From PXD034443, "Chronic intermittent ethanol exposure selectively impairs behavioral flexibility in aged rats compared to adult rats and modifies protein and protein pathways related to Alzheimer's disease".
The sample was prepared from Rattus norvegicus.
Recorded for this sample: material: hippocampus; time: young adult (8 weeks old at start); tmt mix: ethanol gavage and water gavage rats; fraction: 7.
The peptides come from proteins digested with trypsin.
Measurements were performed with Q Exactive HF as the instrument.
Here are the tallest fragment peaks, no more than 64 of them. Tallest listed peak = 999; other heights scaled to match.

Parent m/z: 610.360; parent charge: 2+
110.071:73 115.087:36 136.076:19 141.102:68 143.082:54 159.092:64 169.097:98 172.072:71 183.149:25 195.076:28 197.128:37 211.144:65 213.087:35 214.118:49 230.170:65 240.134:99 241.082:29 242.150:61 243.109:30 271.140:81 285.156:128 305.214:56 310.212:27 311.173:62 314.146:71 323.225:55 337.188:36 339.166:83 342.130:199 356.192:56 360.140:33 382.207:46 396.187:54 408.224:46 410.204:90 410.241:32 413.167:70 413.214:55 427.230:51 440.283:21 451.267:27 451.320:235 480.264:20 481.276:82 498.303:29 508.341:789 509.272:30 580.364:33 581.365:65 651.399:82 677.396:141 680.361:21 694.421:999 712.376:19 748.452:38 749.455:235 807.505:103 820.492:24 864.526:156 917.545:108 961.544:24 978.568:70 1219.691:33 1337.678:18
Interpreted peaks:
115.087 a2
143.082 b2
159.092 Imm-W
172.072 int. NG
214.118 int. VN
242.150 b3
271.140 int. VNG
285.156 int. AVN
305.214 intact tag
339.166 b4-17
356.192 b4
396.187 b5-17
413.214 b5
451.320 y1
481.276 y6-17(2+)
508.341 y2
509.272 b6-17
677.396 y3-17
694.421 y3
712.376 b7
807.505 y4
864.526 y5
961.544 y6-17
978.568 y6
Candidate sequences:
#1 AAVNGLWGK(tmtpro): 0.99
PTMs: a TMTpro tag on K9
Formula: C50[13C]7H91N13[15N]2O14
Theoretical neutral mass: 1218.7045 Da
Intensity explained: 61%
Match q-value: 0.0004
Observed mass: 1218.705 Da
Order not shown by the fragments: none